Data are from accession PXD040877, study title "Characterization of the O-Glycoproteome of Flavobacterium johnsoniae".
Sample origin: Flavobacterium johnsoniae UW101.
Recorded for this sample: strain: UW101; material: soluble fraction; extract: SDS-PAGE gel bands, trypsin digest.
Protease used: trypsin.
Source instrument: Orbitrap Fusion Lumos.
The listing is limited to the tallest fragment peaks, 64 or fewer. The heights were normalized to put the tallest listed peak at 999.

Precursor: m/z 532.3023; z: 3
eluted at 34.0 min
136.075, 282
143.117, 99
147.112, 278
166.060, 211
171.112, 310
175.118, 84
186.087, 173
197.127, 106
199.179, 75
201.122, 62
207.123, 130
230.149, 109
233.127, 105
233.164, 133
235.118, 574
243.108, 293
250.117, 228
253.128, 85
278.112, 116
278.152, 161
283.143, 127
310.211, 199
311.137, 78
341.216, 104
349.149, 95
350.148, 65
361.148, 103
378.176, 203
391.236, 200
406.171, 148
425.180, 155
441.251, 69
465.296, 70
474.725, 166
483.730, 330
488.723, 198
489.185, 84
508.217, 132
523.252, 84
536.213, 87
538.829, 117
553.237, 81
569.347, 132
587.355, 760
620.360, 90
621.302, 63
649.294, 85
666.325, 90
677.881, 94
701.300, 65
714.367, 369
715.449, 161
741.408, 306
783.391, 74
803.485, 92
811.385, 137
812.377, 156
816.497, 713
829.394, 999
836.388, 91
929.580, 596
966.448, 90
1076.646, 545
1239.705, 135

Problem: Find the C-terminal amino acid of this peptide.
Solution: Lysine, K.

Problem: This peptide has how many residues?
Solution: Number of residues: 14.

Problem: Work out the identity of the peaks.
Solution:
ion	m/z
y5	587.36
y7	816.50
y8	929.58
y9	1076.65
b2	171.11
y13^2	741.41
int GAN	243.11
immonium Y	136.08
y1	147.11
int NY-CO	250.12
y3	391.24
int PVL	310.21
int AN	186.09
y2	278.15
y6	715.45
int NYF	425.18
int GANY	406.17
y10	1239.71
int YF-CO	283.14
y9^2	538.83
int NY	278.11
int TK	230.15
int PV	197.13
a2	143.12
int ANY	349.15
b6	666.33
y10^2	620.36
b6-NH3	649.29
int YF	311.14
y8^2	465.30
int PVLM	441.25

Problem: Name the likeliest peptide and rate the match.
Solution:
#1 LGANYFITKPVLMK (very strong)

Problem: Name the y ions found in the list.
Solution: y1, y2, y3, y5, y6, y7, y8, y9, y10 and y13.

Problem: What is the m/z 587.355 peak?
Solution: The peak at m/z 587.355 is y5: the last 5 residues (PVLMK), charge 1+.